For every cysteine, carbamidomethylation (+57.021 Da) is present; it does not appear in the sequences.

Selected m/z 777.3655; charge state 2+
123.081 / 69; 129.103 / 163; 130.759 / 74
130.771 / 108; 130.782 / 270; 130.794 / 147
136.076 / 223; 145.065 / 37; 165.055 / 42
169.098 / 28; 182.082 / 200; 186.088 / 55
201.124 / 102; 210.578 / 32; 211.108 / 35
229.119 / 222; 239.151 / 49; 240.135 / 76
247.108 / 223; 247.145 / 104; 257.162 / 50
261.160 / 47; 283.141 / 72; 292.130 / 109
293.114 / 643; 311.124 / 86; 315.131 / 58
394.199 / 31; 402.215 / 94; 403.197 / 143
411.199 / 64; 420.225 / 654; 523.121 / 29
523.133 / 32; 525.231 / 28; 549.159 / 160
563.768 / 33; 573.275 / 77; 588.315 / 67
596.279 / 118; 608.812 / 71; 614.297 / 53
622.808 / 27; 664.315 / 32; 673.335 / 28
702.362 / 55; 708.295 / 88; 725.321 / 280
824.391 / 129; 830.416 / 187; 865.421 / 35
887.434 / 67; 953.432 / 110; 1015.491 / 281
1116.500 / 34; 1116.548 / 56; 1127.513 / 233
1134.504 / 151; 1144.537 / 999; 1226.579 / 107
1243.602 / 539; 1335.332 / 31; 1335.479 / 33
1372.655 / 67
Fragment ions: 136.08 is immonium Y, 169.10 is int. PA, 182.08 is y1, 186.09 is int. AN, 201.12 is int. EV-CO, 211.11 is int. EV-H2O, 229.12 is int. EV, 239.15 is b2-H2O, 240.14 is b2-NH3, 257.16 is b2, 283.14 is int. PAN, 292.13 is int. QY, 293.11 is y2-H2O, 311.12 is y2, 315.13 is int. GQE, 402.22 is b3-H2O, 403.20 is b3-NH3, 411.20 is int. PANQ, 420.23 is b3, 563.77 is b10-H2O^2+, 588.32 is b5, 596.28 is int. PANQGQ, 702.36 is b6, 830.42 is b7, 887.43 is b8, 1015.49 is b9, 1116.50 is y10-H2O, 1116.55 is a10, 1127.51 is b10-NH3, 1134.50 is y10, 1144.54 is b10, 1226.58 is b11-NH3, 1243.60 is b11, 1372.66 is b12
Peptide: KQYPANQGQEVEY, 99%
Mass error: +0.4 ppm; Matched intensity: 70%; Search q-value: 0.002; Protein: Pleiotropic regulator 1 (PLRG1, O43660); Location: 80-92; Taxon: Homo sapiens; Measured neutral mass: 1552.716 Da; Order not fixed by the main ion series: K1-Q2, P4-A5

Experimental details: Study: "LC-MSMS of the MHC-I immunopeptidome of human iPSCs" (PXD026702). Sampled organism(s): Homo sapiens. No protease digestion was performed before the peptides were measured. Note that the instrument was Q Exactive HF.